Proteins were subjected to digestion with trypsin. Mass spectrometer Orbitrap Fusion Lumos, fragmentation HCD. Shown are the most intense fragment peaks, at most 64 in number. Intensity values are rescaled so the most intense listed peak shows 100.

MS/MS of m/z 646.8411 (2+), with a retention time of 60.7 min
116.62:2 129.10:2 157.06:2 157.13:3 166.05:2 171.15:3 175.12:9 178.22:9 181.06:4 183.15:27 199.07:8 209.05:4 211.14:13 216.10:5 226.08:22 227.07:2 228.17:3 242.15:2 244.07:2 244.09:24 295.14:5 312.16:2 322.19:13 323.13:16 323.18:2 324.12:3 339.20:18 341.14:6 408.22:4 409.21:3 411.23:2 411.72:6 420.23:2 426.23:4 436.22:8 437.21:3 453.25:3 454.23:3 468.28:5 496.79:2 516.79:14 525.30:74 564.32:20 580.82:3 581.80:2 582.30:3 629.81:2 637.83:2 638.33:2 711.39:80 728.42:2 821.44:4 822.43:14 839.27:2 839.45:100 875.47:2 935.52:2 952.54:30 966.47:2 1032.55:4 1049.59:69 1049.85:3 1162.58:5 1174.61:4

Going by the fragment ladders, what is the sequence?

The precursor m/z of 646.8411 at charge 2+ translates to a neutral mass of 1291.668 Da.

y series, read from the C-terminus, starting from water plus a proton (19.018):
y1 175.12: +156.10 = R
y2 322.19: +147.07 = F
y? 564.32: +242.13 = a gap that fits E + L/I, or K + N (order open)
y? 711.39: +147.07 = F
y? 839.45: +128.06 = Q
y? 952.54: +113.09 = L/I
y? 1049.59: +97.05 = P
From the final y ion to the full peptide (MH+): 243.08 = a gap that fits D + Q, or E + N, or G + W (order open)

b ions read from the N-terminal end; the starting point is a proton (1.007):
b2 244.09: +243.08 = a gap that fits D + Q, or E + N, or G + W (order open)
b3 341.14: +97.05 = P
b4 454.23: +113.09 = L/I

These steps get as far as [gap 243.08]PLQF[gap 242.13]FR, leaving the gaps open. Read L as L or I.

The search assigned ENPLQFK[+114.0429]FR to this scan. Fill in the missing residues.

EN accounts for the 243.08 gap (calc. 243.086).
K[+114.0429] accounts for the 242.13 gap (calc. 242.138).
The whole peptide comes to 1291.667 Da, against 1291.668 measured.

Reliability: very high, 99%
Marked peaks: y1 at 175.12, y2 at 322.19, y3 at 564.32, y4 at 711.39, y5 at 839.45, y5++ at 420.23, y6 at 952.54, y7 at 1049.59, y7++ at 525.30, b2 at 244.09, b3 at 341.14, b4 at 454.23, y5-NH3 at 822.43, y5-NH3++ at 411.72, y7-NH3 at 1032.55, y7-NH3++ at 516.79, b2-H2O at 226.08, b2-NH3 at 227.07, b3-H2O at 323.13, b3-NH3 at 324.12, b4-H2O at 436.22, a2 at 216.10, a4 at 426.23, precursor-H2O++ at 637.83, precursor-NH3++ at 638.33, internal PL-CO at 183.15, internal PL at 211.14, internal LQ at 242.15, internal PLQ at 339.20, internal NPLQ at 453.25, internal PLQFK[+114.0429]F at 875.47